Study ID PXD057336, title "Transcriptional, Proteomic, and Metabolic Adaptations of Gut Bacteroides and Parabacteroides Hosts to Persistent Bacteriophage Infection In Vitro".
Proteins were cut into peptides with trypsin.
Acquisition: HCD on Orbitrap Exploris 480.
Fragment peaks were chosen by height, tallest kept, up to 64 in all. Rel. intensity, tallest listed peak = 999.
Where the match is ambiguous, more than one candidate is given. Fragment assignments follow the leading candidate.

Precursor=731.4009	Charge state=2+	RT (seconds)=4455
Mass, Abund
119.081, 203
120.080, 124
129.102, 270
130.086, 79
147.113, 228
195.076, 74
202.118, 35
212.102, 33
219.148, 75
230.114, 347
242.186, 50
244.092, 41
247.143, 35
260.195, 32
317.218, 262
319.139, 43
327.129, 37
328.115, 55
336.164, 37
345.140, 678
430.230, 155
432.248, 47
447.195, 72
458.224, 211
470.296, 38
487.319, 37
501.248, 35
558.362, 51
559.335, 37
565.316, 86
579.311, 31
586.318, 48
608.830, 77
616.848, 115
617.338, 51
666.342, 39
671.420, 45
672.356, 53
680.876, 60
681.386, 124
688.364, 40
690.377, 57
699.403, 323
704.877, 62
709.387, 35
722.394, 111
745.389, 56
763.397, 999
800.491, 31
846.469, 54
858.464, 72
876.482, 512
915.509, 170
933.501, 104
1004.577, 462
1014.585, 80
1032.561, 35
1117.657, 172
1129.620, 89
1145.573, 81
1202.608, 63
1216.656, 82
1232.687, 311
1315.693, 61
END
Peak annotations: imm F 120.080, y1-H2O 129.102, y1-NH3 130.086, y1 147.113, a2 202.118, b2-H2O 212.102, b2 230.114, y2-H2O 242.186, internal QD 244.092, y2 260.195, y3 317.218, b3-H2O 327.129, b3-NH3 328.115, b3 345.140, y8-NH3++ 430.230, y4 432.248, b4 458.224, internal DIKL 470.296, y10++ 559.335, y5 579.311, b5 586.318, y11++ 616.848, y6 666.342, y12++ 680.876, b6-H2O 681.386, b6 699.403, prec-H2O++ 722.394, y7-H2O 745.389, y7 763.397, y8-H2O 858.464, y8 876.482, y9 1004.577, y10 1117.657, b10 1145.573, b11 1202.608, y11 1232.687, b12 1315.693
Sequences that fit: {"TQDIKLPSFDGLK": 0.99}
Calculated mass: 1460.7875 Da; Bond coverage: 12 of 12; Neutral mass: 1460.787 Da; Order not shown by the fragments: none
Probably mixed in: FVSPVSGVVTSVER (2+), giving b2 247.143, y6 690.377, y8 846.469, y9 933.501, y10 1032.561, y11 1129.620, y12 1216.656